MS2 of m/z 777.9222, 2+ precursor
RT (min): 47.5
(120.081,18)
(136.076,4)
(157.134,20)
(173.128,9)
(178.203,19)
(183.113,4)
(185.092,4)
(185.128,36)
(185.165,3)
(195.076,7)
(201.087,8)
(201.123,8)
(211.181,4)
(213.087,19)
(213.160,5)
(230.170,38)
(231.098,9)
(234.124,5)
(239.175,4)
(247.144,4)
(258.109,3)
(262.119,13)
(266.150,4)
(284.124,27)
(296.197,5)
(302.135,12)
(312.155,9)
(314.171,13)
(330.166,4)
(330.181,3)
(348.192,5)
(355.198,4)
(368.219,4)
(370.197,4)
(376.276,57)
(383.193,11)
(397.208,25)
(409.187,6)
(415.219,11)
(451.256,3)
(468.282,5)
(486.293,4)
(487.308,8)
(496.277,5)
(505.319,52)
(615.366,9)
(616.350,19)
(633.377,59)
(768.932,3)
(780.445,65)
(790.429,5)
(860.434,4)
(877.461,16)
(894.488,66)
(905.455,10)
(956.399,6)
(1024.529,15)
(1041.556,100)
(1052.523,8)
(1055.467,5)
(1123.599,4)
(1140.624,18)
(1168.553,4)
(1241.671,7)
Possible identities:
  LAETVFNFQEK[+229.1629] | very strong
Modified residues: a TMT 6/10/11-plex tag on K11 | Elemental formula: C69[13C]4H112N15[15N]O21 | Backbone bonds with an ion: 9 of 10 | Source protein: Cytoplasmic dynein 1 heavy chain 1 (Dync1h1, Q9JHU4) | Location: 834-844 | Organism: Mus musculus | Order not shown by the fragments: L1-A2
Matched peaks: 376.276 -> y1, 505.319 -> y2, 633.377 -> y3, 780.445 -> y4, 894.488 -> y5, 1041.556 -> y6, 1140.624 -> y7, 1241.671 -> y8, 185.128 -> b2, 314.171 -> b3, 415.219 -> b4, 487.308 -> y2-H2O, 615.366 -> y3-H2O, 616.350 -> y3-NH3, 877.461 -> y5-NH3, 1024.529 -> y6-NH3, 1123.599 -> y7-NH3, 397.208 -> b4-H2O, 496.277 -> b5-H2O, 157.134 -> a2, 173.128 -> internal TV-CO, 183.113 -> internal TV-H2O, 201.087 -> internal AE, 201.123 -> internal TV, 213.087 -> internal ET-H2O, 231.098 -> internal ET, 234.124 -> internal FN-CO, 247.144 -> internal VF, 258.109 -> internal QE, 262.119 -> internal FN, 284.124 -> internal AET-H2O, 302.135 -> internal AET, 312.155 -> internal ETV-H2O, 330.166 -> internal ETV, 330.181 -> internal TVF-H2O, 348.192 -> internal TVF, 409.187 -> internal FNF, 120.081 -> Imm-F, 230.170 -> tag ion

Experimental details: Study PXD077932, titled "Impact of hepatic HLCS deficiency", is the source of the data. Sample origin: Mus musculus. Proteins were subjected to digestion with trypsin. Measured on Orbitrap Fusion Lumos (HCD).